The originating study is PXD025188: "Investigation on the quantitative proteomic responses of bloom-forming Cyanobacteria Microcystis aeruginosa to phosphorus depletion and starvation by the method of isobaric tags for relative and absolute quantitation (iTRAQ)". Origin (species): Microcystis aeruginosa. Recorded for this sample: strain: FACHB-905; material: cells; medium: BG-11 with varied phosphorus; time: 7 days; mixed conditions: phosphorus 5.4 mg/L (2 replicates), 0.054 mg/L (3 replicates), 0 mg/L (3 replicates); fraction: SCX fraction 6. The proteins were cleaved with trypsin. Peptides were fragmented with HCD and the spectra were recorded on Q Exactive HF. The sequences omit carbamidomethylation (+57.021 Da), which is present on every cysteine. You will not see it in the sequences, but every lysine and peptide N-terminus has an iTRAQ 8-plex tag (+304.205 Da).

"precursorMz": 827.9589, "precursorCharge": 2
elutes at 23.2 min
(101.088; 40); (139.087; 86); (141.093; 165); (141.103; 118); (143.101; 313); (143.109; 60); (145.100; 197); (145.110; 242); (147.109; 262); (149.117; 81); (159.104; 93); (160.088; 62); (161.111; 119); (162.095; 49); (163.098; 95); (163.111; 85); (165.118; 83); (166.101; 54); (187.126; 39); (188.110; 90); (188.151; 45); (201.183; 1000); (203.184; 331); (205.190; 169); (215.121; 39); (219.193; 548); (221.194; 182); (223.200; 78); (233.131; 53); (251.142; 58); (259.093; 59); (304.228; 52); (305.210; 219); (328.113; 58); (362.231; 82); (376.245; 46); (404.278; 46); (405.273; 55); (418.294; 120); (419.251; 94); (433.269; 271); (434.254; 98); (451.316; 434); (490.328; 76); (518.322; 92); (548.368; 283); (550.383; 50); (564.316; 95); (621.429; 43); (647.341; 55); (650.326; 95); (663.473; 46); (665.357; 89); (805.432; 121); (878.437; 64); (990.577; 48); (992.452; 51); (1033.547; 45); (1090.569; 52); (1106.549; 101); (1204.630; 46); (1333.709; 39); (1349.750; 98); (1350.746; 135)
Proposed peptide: QMTPDDLVK 0.90
Chemical formula: C58[13C]14H123N17[15N]2O22S
Monoisotopic mass: 1653.9221 Da
Precursor mass error: -11.4 ppm
Backbone bonds with an ion: 6 of 8
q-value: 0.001
Observed mass: 1653.903 Da
Stretches of unproven order: P4-D6
Interpreted peaks:
| m/z | ion |
|---|---|
| 305.210 | cleaved tag |
| 405.273 | a1+ |
| 433.269 | b1+ |
| 451.316 | y1+ |
| 550.383 | y2+ |
| 564.316 | b2+ |
| 647.341 | b3-H2O+ |
| 663.473 | y3+ |
| 665.357 | b3+ |
| 990.577 | y6+ |
| 992.452 | b6+ |
| 1204.630 | b8+ |